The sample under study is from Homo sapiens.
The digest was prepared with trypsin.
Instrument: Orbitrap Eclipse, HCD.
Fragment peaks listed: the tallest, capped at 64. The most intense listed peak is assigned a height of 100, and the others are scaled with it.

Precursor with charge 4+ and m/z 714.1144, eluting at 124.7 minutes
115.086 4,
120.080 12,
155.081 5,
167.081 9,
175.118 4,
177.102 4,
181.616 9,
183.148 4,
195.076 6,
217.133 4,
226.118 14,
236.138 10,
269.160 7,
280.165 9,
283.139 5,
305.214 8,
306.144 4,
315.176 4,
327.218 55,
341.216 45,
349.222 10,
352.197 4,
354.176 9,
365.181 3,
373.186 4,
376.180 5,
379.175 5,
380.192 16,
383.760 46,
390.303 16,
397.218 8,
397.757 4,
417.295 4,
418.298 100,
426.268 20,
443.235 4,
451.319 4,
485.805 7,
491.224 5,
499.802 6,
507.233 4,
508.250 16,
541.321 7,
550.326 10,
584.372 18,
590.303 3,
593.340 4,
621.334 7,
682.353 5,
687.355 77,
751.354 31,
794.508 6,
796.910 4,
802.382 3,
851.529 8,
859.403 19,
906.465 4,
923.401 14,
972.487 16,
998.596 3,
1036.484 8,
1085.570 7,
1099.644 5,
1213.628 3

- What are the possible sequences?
  (+304.21)-IPS(+79.97)PIGFTPGPQQLLGDPFQGM(+15.99)R [0.99]

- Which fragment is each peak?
  b1 418.298
y6-CH4SO 687.355
y6 751.354
y8-CH4SO 859.403
b3-H3PO4 584.372
a1 390.303
internal PGPQ 380.192
y9-CH4SO 972.487
internal PGPQQ 508.250
y8 923.401
imm. F 120.080
internal PQQ 354.176
whole tag 305.214
y9 1036.484
b6-H3PO4 851.529
internal PGPQQL 621.334
y10-CH4SO 1085.570
b5-H3PO4 794.508
y6(2+) 376.180
internal GPQ 283.139
b8-H3PO4 1099.644
b3 682.353
y3 379.175
y4 507.233
internal GFT 306.144
y3-CH4SO 315.176
y1 175.118
y4-CH4SO 443.235
internal PFQ 373.186
y11-CH4SO 1213.628
b7-H3PO4 998.596
y7-CH4SO 802.382
y5-CH4SO 590.303

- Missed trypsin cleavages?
  The peptide contains none.

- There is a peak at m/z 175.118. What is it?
  The annotation at m/z 175.118 is y1, which stands for the last residue (R), charge 1+.

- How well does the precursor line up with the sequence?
  The calculated m/z comes out at 714.1137, for an error of +1.0 ppm.

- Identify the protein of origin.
  Eukaryotic translation initiation factor 4E transporter (EIF4ENIF1, Q9NRA8), residues 585 to 607.